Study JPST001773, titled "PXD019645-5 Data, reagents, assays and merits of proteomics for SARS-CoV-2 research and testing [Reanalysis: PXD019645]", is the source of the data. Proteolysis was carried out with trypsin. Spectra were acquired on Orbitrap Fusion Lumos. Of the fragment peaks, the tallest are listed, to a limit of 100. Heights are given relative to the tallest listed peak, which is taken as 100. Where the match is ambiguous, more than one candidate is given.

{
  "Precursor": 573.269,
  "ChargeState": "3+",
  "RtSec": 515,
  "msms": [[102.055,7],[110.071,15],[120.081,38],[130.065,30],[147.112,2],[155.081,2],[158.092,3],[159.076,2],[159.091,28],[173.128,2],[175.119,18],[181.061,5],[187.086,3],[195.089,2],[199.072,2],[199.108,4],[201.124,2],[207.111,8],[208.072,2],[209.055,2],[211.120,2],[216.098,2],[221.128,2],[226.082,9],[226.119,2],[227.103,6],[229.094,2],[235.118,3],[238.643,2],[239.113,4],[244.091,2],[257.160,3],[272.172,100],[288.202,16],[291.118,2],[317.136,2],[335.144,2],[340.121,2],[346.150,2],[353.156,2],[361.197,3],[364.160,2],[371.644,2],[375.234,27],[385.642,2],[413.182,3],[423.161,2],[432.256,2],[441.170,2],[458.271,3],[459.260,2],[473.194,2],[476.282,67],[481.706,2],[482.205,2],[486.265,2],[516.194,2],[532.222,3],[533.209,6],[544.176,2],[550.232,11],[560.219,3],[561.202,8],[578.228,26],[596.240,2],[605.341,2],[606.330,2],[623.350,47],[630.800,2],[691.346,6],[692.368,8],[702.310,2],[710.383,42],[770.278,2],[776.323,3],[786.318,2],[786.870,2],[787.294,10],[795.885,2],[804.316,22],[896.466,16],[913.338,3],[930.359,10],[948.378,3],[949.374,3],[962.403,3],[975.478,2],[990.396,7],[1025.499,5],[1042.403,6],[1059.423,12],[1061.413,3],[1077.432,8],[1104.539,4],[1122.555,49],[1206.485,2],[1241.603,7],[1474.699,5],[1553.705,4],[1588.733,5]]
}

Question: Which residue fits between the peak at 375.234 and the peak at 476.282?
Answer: Gap 101.048: threonine (T), residue mass 101.048.

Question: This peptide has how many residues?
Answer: Its length is 14 residues.

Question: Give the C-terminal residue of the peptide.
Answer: Arginine, R.

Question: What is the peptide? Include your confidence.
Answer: ENNTHPEWSFTTVR 0.99

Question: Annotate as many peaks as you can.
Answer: 476.282 y4 | 1122.555 y9 | 623.350 y5 | 710.383 y6 | 120.081 immonium F | 159.091 immonium W | 375.234 y3 | 578.228 b5-H2O | 804.316 b7-H2O | 175.119 y1 | 896.466 y7 | 110.071 immonium H | 550.232 int(EWSF) | 226.082 b2-H2O | 692.368 y6-H2O | 1077.432 b9-H2O | 102.055 a1 | 1241.603 y10-H2O | 990.396 b8-H2O | 227.103 int(PE) | 1025.499 y8 | 1474.699 y12 | 1588.733 y13 | 239.113 int(TH) | 1104.539 y9-H2O | 199.108 int(PE-CO) | 257.160 y2-NH3 | 235.118 int(HP) | 413.182 int(PEW) | 458.271 y4-H2O | 158.092 y1-NH3 | 353.156 int(NTH) | 605.341 y5-H2O | 346.150 int(HPE-H2O) | 596.240 b5 | 216.098 a2 | 606.330 y5-NH3 | 244.091 b2 | 201.124 int(TV) | 229.094 int(NN) | 364.160 int(HPE) | 335.144 int(NTH-H2O) | 441.170 b4-H2O | 459.260 y4-NH3 | 211.120 int(TH-CO) | 173.128 int(TV-CO) | 238.643 y4^2 | 340.121 b3-H2O

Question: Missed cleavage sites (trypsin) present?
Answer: No missed sites.

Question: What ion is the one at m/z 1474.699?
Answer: The peak at m/z 1474.699 is assigned to y12, which represents the last 12 residues (NTHPEWSFTTVR), charge 1+.

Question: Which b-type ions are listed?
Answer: b2 and b5.